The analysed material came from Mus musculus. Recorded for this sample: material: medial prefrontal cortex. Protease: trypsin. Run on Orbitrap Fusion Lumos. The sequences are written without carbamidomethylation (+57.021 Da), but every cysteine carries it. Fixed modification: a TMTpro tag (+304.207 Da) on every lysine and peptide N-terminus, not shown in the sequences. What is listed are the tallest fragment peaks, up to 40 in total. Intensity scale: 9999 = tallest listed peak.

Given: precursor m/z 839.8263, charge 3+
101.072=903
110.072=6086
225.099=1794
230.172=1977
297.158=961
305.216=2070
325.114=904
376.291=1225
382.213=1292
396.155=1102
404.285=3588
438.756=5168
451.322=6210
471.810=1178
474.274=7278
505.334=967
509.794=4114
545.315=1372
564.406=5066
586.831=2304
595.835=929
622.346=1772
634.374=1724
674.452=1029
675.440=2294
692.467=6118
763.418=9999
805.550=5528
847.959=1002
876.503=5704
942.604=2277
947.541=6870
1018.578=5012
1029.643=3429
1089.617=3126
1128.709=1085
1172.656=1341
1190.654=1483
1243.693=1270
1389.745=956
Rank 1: VTEELAAATAQVSHLQLK (0.99)
Cleavages seen: 16 of 17
Observed mass: 2516.457 Da
Fragment matches:
y1+ +K 451.322
y2+ +L 564.406
y3+ +Q 692.467
y4+ +L 805.550
y5+ +H 942.604
y5++ 471.810
y6+ +S 1029.643
y7+ +V 1128.709
b1+ +V 404.285
b2+ +T 505.334
b3+ +E 634.374
b4+ +E 763.418
b5+ +L 876.503
b6+ +A 947.541
b7+ +A 1018.578
b8+ +A 1089.617
b9+ +T 1190.654
y3-H2O+ 674.452
y3-NH3+ 675.440
b9-H2O+ 1172.656
b10-H2O+ 1243.693
b14-H2O++ 847.959
a1+ 376.291
internal SH 225.099
imm(Q) 101.072
imm(H) 110.072
whole tag 305.216